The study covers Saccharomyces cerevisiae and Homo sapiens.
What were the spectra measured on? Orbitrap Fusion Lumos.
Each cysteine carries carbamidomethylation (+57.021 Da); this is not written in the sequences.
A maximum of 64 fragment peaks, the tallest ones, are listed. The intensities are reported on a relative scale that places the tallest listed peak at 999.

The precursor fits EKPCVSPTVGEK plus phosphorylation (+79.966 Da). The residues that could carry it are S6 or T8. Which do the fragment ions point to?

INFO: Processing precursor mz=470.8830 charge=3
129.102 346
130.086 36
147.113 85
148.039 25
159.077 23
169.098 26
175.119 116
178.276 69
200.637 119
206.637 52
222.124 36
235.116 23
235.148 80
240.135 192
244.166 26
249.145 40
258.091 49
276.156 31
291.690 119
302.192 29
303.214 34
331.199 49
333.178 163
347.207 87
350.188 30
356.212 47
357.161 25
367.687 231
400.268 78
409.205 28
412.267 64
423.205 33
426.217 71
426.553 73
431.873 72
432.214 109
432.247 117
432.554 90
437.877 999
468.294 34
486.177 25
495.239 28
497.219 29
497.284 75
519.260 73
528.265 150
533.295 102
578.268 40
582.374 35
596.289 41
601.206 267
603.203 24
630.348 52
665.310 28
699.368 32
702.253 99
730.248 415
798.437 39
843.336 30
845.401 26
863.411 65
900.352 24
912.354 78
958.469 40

Judged by y5 at 533.295 and y6 at 630.348, the fit is to S6 and not to T8. Answer: S6 (EKPCVS[Phospho]PTVGEK).

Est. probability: 0.99
Identified fragments:
- y1-18, 129.102
- y1-17, 130.086
- y1, 147.113
- b3-18^2+, 169.098
- b2-18, 240.135
- y2, 276.156
- y3, 333.178
- y7-98^2+, 350.188
- int PCV, 357.161
- y4, 432.247
- b4-18, 497.219
- b10-98^2+, 519.260
- y10-98^2+, 528.265
- y5, 533.295
- b5-18, 596.289
- y6, 630.348
- y7-98, 699.368
- y8-98, 798.437
- y9-98, 958.469